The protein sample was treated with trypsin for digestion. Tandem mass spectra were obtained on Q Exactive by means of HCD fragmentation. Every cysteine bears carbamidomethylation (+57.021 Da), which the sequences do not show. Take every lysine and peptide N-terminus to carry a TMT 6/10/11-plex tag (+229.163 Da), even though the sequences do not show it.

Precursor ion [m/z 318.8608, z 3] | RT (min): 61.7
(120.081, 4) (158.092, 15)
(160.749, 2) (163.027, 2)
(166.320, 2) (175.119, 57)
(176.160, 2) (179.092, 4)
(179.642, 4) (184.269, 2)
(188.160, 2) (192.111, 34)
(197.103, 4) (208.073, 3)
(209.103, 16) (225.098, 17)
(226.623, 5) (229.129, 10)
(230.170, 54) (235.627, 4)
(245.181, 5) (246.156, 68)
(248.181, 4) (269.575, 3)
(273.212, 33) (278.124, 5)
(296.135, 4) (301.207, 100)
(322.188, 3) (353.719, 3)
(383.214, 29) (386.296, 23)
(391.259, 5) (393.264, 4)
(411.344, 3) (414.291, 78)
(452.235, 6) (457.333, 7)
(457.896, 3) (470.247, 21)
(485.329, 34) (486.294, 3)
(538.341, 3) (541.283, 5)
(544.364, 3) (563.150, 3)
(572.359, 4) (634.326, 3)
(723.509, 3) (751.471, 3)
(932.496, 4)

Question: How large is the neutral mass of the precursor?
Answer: 953.561 Da, calculated as (m/z − 1.00728) × 3.

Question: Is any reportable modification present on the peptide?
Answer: No, none to report.

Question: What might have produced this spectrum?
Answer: ALASHAR (0.99)

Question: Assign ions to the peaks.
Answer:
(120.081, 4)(n/a) (158.092, 15)(y1-NH3)
(160.749, 2)(n/a) (163.027, 2)(n/a)
(166.320, 2)(n/a) (175.119, 57)(y1)
(176.160, 2)(n/a) (179.092, 4)(n/a)
(179.642, 4)(n/a) (184.269, 2)(n/a)
(188.160, 2)(n/a) (192.111, 34)(y3++)
(197.103, 4)(SH-CO internal) (208.073, 3)(n/a)
(209.103, 16)(HA internal) (225.098, 17)(SH internal)
(226.623, 5)(y4-H2O++) (229.129, 10)(y2-NH3)
(230.170, 54)(tag ion) (235.627, 4)(y4++)
(245.181, 5)(n/a) (246.156, 68)(y2)
(248.181, 4)(n/a) (269.575, 3)(n/a)
(273.212, 33)(a1) (278.124, 5)(ASH-H2O internal)
(296.135, 4)(ASH internal) (301.207, 100)(b1)
(322.188, 3)(n/a) (353.719, 3)(n/a)
(383.214, 29)(y3) (386.296, 23)(a2)
(391.259, 5)(n/a) (393.264, 4)(n/a)
(411.344, 3)(n/a) (414.291, 78)(b2)
(452.235, 6)(y4-H2O) (457.333, 7)(a3)
(457.896, 3)(n/a) (470.247, 21)(y4)
(485.329, 34)(b3) (486.294, 3)(n/a)
(538.341, 3)(n/a) (541.283, 5)(y5)
(544.364, 3)(a4) (563.150, 3)(n/a)
(572.359, 4)(b4) (634.326, 3)(n/a)
(723.509, 3)(n/a) (751.471, 3)(n/a)
(932.496, 4)(n/a)

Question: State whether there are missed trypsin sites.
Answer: Missed cleavages: none.

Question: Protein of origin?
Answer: Protein Wiz (WIZ, O95785), residues 1411 to 1417.

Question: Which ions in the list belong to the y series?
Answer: y1, y2, y3, y4 and y5.

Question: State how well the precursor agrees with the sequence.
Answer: The calculated m/z is 318.8609, so the error is -0.4 ppm.